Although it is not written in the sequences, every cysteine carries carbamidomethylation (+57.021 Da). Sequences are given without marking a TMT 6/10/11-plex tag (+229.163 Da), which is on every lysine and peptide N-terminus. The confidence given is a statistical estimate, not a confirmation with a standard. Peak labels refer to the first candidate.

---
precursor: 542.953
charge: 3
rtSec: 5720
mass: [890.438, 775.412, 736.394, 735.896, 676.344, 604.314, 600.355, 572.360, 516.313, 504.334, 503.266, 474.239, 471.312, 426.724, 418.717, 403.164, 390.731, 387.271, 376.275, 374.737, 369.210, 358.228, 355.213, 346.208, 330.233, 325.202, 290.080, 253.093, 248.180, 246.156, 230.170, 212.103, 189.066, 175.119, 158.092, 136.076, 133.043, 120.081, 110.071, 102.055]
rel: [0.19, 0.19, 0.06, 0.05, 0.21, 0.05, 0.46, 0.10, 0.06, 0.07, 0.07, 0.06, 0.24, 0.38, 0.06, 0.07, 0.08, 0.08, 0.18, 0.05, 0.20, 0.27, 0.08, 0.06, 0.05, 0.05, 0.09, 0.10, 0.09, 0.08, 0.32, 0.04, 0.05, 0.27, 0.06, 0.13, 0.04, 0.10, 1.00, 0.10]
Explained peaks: 175.119 = y1; 387.271 = y3; 516.313 = y4; 676.344 = y5; 775.412 = y6; 890.438 = y7; 358.228 = b1; 471.312 = b2; 600.355 = b3; 369.210 = b4²⁺; 426.724 = b5²⁺; 158.092 = y1-NH3; 330.233 = a1; 572.360 = a3; 253.093 = internal HD; 290.080 = internal CE; 403.164 = internal CEL; 102.055 = immonium E; 110.071 = immonium H; 133.043 = immonium C(cam); 230.170 = intact tag
Proposed peptide: QLEHDVCELVR [99%]
Chemical formula: C66[13C]4H116N19[15N]O22S | Intensity explained: 76% | Bond coverage: 9 of 10 | From protein: Gamma-tubulin complex component 5 (Tubgcp5, Q8BKN5) | Order not fixed by the main ion series: L9-V10

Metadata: The material is from Mus musculus. Experimental condition: material: primary lung fibroblasts; tmt channels: control, hypoosmotic, hyperosmotic, low temperature, high temperature (duplicates) mixed in one run. Protease: trypsin. The peptide ions were fragmented by HCD; the mass spectrometer was Q Exactive.